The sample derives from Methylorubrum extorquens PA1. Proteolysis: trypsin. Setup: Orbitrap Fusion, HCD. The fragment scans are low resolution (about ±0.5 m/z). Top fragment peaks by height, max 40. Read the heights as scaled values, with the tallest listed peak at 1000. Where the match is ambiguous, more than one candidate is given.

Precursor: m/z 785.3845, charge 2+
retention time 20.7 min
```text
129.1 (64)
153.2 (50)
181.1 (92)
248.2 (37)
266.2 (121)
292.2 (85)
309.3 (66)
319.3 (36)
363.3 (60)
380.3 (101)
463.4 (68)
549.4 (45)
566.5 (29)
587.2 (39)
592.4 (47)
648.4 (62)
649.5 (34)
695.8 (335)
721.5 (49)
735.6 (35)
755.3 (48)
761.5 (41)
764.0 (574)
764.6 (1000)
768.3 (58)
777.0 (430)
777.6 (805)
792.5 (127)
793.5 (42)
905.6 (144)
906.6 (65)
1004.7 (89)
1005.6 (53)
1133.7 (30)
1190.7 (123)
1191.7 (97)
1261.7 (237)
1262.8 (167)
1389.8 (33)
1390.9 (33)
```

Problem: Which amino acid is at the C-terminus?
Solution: Arginine, i.e. R.

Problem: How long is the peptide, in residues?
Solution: The peptide has 15 residues.

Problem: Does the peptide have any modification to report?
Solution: Yes, carbamylation on the N-terminus.

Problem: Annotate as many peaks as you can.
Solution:
319.3 y3 +SGR
463.4 y5 +GS
592.4 y6 +E
721.5 y7 +E
792.5 y8 +A
905.6 y9 +I
1004.7 y10 +V
1133.7 y11 +E
1190.7 y12 +G
1261.7 y13 +A
1389.8 y14 +K
695.8 y14^2
181.1 b1 +[Carbamyl]-H
309.3 b2 +K
380.3 b3 +A
566.5 b5 +GE
292.2 b2-NH3
363.3 b3-NH3
549.4 b5-NH3
648.4 b6-NH3
761.5 b7-NH3
153.2 a1
649.5 b6-NH3 isotope
793.5 y8 isotope
906.6 y9 isotope
1005.6 y10 isotope
1191.7 y12 isotope
1262.8 y13 isotope
1390.9 y14 isotope

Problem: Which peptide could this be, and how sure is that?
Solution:
1. [Carbamyl]-HKAGEVIAEEGSSGR (85%)
2. something unlisted (15%)

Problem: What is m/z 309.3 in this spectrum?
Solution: m/z 309.3 is b2: the first 2 residues (HK), charge 1+.

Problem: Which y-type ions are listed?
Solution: y3, y5, y6, y7, y8, y9, y10, y11, y12, y13 and y14.